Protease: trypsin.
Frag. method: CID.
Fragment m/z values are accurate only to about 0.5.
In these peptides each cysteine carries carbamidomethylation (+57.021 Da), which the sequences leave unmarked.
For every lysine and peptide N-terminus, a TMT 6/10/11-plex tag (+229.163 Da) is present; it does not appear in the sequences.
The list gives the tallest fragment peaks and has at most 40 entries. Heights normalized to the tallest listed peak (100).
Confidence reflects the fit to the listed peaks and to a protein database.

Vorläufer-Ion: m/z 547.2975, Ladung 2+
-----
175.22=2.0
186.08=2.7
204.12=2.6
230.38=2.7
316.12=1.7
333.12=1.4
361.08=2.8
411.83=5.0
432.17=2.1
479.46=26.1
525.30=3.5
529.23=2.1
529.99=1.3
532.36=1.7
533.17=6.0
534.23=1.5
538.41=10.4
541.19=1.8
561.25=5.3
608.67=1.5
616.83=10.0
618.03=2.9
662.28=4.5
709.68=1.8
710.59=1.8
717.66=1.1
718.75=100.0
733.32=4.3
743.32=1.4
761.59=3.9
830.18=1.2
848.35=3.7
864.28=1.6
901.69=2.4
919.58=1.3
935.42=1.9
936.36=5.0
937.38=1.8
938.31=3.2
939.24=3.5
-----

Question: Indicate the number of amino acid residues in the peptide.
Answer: It has 8 residues.

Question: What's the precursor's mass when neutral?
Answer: That works out to 1092.580 Da: (m/z − 1.00728) × 2.

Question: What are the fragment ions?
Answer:
175.22,y1+ +R
361.08,b1+ +M
561.25,b3+ +AE
848.35,b6+ +TVS
743.32,b5-H2O+
538.41,parent-H2O++

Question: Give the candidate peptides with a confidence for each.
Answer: MAETVSAR
Match confidence: 0.99

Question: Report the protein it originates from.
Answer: G protein-regulated inducer of neurite outgrowth 1 (Gprin1, Q3UNH4, Mus musculus), residues 326 to 333.

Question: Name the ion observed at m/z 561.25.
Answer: Ion: b3+. m/z: 561.25. Corresponds to the first 3 residues (MAE), charge 1+.